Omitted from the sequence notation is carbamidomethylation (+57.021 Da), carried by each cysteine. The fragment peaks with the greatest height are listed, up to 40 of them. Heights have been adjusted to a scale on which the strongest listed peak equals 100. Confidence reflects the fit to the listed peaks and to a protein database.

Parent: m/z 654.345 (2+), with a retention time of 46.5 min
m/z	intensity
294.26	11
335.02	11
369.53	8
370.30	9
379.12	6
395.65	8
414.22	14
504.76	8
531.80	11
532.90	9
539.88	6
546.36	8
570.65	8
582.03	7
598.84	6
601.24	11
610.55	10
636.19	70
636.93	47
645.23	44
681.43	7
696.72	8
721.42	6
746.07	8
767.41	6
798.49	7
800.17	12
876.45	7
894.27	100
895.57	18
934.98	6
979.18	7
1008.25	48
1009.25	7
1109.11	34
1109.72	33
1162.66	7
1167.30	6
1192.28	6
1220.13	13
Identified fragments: y2 294.26, y8 894.27, y9 1008.25, y9^2 504.76, y10 1109.11, b4 414.22, b8 800.17, y8-18 876.45, y10-18^2 546.36, b7-18 681.43, precursor-18^2 645.23, y9 iso1 1009.25
Peptide matches:
* PTTNPTSTTIFK, probability 99%
Mods: none | Elemental formula: C58H94N14O20 | Intensity explained: 46% | Protein match: Aldehyde-alcohol dehydrogenase (C8U37_1337, A0A2T5I843) | Location: 124-135 | Organism: Trichococcus patagoniensis | Termini: one end was not made by the enzyme | Stretches of unproven order: P1-T2, P5-T8, T9-I10, F11-K12

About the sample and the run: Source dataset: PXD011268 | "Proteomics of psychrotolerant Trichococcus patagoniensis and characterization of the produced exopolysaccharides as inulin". The sample is from Trichococcus patagoniensis. Experimental condition: strain: DSM 18806T; material: cells; treatment: growth at 0 °C; extract: French press lysate, in-gel tryptic digest; fraction: gel slice a. Protease: trypsin. Setup: LTQ Orbitrap, CID. Fragment m/z values are accurate only to about 0.5.